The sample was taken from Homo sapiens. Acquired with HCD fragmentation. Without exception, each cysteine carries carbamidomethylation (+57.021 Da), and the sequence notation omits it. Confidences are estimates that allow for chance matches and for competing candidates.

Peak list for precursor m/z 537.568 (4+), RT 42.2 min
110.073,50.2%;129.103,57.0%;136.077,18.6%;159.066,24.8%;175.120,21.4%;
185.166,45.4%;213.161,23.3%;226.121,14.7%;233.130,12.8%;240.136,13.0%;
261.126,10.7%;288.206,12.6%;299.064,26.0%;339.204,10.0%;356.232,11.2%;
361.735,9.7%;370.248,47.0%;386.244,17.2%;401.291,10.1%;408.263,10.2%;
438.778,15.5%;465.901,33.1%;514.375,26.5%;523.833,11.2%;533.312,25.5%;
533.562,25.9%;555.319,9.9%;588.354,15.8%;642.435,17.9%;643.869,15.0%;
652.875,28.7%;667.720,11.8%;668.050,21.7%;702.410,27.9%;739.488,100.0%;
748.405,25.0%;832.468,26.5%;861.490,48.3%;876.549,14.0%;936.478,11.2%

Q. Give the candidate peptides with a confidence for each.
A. KQVKPYVEEGLHPQIIIR
Certainty: confident, 99%
Runners-up: none found

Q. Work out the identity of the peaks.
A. y6 = 739.488, immonium H = 110.073, y6^2 = 370.248, y11^2 = 652.875, y12^2 = 702.410, y4 = 514.375, y14^2 = 832.468, parent-17^4+i = 533.562, parent-17^4 = 533.312, y1 = 175.120, immonium Y = 136.077, y5 = 642.435, y10^2 = 588.354, y7^2 = 438.778, y11-18^2 = 643.869, internal PQ = 226.121, y7 = 876.549, b2-17 = 240.136, internal PY-28 = 233.130, y2 = 288.206, y9^2 = 523.833, b3 = 356.232, internal PY = 261.126, y3 = 401.291, b3-17 = 339.204, y14^3 = 555.319, y6-17^2 = 361.735

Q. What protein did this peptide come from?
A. T-complex protein 1 subunit eta (CCT7, Q99832), residues 106 to 123.

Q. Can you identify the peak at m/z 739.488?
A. m/z 739.488 represents y6, namely the last 6 residues (PQIIIR), charge 1+.

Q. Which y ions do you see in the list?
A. y1, y2, y3, y4, y5, y6, y7, y9, y10, y11, y12 and y14.

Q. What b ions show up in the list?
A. b3.